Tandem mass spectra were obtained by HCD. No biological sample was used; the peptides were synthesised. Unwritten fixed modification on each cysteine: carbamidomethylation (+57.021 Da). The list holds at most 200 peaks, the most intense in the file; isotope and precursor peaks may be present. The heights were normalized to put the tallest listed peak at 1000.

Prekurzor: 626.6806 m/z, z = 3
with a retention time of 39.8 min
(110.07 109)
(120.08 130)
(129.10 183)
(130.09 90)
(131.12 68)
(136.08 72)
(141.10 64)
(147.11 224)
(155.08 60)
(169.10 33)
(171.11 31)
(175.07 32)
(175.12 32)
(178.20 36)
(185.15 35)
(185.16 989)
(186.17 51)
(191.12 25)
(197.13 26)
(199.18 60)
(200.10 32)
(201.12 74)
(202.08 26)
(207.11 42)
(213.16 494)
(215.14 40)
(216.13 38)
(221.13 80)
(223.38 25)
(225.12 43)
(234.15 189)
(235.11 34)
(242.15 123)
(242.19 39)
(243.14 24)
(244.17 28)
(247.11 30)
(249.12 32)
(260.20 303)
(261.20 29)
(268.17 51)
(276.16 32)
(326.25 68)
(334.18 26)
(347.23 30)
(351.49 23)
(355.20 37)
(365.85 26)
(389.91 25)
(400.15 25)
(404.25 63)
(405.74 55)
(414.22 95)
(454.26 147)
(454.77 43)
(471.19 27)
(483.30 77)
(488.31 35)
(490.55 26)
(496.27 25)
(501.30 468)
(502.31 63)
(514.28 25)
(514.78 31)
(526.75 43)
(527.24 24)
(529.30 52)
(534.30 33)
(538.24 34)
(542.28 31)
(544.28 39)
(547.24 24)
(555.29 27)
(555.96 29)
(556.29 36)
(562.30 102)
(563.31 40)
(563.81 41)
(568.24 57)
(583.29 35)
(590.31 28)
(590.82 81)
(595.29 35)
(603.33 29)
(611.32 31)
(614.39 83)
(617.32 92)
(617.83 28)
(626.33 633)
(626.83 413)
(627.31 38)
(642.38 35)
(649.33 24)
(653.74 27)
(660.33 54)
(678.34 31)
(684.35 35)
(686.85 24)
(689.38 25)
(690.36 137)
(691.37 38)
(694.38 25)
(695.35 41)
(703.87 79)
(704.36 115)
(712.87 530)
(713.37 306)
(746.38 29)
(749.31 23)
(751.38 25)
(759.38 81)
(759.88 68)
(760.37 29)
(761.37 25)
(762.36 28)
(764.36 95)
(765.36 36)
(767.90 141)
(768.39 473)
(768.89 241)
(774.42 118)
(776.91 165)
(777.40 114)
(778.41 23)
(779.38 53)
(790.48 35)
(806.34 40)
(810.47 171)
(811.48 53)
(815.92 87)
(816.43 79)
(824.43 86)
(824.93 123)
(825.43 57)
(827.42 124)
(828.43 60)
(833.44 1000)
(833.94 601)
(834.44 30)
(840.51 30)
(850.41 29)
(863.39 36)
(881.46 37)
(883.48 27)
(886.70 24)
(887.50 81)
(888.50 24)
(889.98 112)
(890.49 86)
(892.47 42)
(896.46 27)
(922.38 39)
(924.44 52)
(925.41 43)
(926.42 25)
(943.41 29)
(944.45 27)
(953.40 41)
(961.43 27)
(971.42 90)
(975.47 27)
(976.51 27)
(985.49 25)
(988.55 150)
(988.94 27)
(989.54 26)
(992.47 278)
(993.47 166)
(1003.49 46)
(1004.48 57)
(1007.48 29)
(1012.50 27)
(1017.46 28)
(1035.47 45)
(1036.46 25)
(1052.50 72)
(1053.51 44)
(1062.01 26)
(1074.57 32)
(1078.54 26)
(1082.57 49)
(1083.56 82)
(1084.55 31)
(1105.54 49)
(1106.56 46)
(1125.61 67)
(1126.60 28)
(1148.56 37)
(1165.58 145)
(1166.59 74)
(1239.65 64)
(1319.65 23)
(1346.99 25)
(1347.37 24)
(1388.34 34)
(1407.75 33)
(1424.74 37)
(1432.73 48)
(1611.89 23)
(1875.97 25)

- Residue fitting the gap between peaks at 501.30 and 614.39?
  Measured gap 113.09 versus residue mass 113.08: a match to leucine or isoleucine (L/I).

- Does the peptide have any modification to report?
  Nope.

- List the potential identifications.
  VILQGQNHTLCLPGLSK, confident

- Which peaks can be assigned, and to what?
  110.07 = imm(H); 129.10 = y1-H2O+; 130.09 = y1-NH3+; 147.11 = y1+; 155.08 = internal PG; 171.11 = internal GL; 185.16 = a2+; 186.17 = a2+ isotope; 197.13 = internal TL-H2O; 201.12 = internal LS; 213.16 = b2+; 215.14 = internal TL; 216.13 = y2-H2O+; 234.15 = y2+; 242.15 = y5-H2O++; 268.17 = internal LPG; 326.25 = b3+; 347.23 = y3+; 355.20 = internal PGLS; 404.25 = y4+; 483.30 = y5-H2O+; 496.27 = b9++; 501.30 = y5+; 502.31 = y5+ isotope; 611.32 = y11-H2O++; 614.39 = y6+; 684.35 = y12++; 703.87 = y13-H2O++; 704.36 = y13-H2O++ isotope; 712.87 = y13++; 713.37 = y13++ isotope; 767.90 = y14-H2O++; 768.39 = y14-NH3++; 768.89 = y14-NH3++ isotope; 774.42 = y7+; 776.91 = y14++; 824.43 = y15-H2O++; 824.93 = y15-NH3++; 833.44 = y15++; 833.94 = y15++ isotope; 834.44 = y15++ 2nd isotope; 887.50 = y8+; 888.50 = y8+ isotope; 889.98 = y16++; 890.49 = y16++ isotope; 988.55 = y9+; 1125.61 = y10+; 1126.60 = y10+ isotope; 1239.65 = y11+; 1424.74 = y13+

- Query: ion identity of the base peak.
  The peak at m/z 833.44 belongs to y15++, i.e. the last 15 residues (LQGQNHTLCLPGLSK), charge 2+.